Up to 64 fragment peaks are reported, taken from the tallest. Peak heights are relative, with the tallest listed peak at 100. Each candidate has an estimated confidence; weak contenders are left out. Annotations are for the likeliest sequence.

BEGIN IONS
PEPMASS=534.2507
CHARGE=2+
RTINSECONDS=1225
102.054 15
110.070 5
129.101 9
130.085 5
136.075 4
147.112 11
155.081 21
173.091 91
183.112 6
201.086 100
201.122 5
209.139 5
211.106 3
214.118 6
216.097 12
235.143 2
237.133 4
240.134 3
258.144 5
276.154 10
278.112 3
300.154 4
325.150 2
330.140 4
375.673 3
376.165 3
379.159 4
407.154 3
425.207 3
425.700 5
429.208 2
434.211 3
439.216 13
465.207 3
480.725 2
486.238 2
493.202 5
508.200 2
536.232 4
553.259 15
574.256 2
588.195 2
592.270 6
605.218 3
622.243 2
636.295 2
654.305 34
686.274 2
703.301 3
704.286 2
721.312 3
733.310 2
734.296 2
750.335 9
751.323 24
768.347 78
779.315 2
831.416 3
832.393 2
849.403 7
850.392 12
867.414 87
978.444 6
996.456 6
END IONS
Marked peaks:
mz,ion
102.054,immonium E
129.101,y(1)-H2O
130.085,y(1)-NH3
136.075,immonium Y
147.112,y(1)
173.091,a(2)
201.086,b(2)
214.118,internal VN
216.097,internal NT
258.144,y(2)-H2O
276.154,y(2)
278.112,internal NY
300.154,b(3)
330.140,internal NTN
375.673,y(6)-H2O++
376.165,y(6)-NH3++
379.159,internal TNY
407.154,internal NYE
425.207,y(7)-H2O++
425.700,y(7)-NH3++
429.208,internal VNTN
434.211,y(7)++
439.216,y(3)
493.202,internal NTNY
508.200,internal TNYE
536.232,y(4)-NH3
553.259,y(4)
636.295,y(5)-H2O
654.305,y(5)
750.335,y(6)-H2O
751.323,y(6)-NH3
768.347,y(6)
849.403,y(7)-H2O
850.392,y(7)-NH3
867.414,y(7)
978.444,y(8)-H2O
996.456,y(8)
Peptide matches:
1. AEVNTNYEK | 0.99
PTMs: none
Precursor mass error: -5.9 ppm
Matched intensity: 86%
Cleavages seen: 8 of 8
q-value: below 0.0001
Source protein: tRNA dimethylallyltransferase (miaA, A5FE96)
Species: Flavobacterium johnsoniae
Residues the ladder does not order: none

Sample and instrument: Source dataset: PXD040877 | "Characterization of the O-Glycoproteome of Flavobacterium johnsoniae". Source organism: Flavobacterium johnsoniae UW101. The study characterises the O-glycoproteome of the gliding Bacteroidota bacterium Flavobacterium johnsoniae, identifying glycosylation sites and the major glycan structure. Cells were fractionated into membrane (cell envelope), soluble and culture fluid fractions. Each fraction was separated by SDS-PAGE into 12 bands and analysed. Recorded for this sample: strain: UW101; material: soluble fraction; extract: SDS-PAGE gel bands, trypsin digest. Proteins were subjected to digestion with trypsin. Instrument used: Orbitrap Fusion Lumos.